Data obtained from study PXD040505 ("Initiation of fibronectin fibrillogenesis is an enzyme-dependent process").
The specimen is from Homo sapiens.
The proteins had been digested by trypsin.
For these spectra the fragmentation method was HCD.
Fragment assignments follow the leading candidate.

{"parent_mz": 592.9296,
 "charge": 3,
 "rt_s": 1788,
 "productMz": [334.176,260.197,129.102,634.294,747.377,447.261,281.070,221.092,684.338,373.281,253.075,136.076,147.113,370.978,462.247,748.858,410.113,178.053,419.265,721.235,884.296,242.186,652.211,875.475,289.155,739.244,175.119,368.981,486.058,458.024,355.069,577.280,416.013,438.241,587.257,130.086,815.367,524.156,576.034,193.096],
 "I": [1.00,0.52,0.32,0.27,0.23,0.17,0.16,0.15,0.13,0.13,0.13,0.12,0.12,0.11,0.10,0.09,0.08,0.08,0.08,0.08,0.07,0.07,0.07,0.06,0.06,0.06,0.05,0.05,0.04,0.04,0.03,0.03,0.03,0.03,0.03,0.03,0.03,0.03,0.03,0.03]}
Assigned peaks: y1 +R (175.119); y3 +TW (462.247); y5 +GD (634.294); y6 +I (747.377); y7 +K (875.475); y7(2+) (438.241); y12(2+) (684.338); y13(2+) +E (748.858); b2 +C[+39.9949]H (281.070); b3 +E (410.113); b5 +GG (524.156); b6 +Q (652.211); b7 +S (739.244); b7-18 (721.235); b8-18 (884.296); a2 (253.075); precursor-17(3+) (587.257); imm. Y (136.076)
Suggested sequence: C[+39.9949]HEGGQSYKIGDTWR
Match confidence: fair, 75%
Neutral mass: 1775.767 Da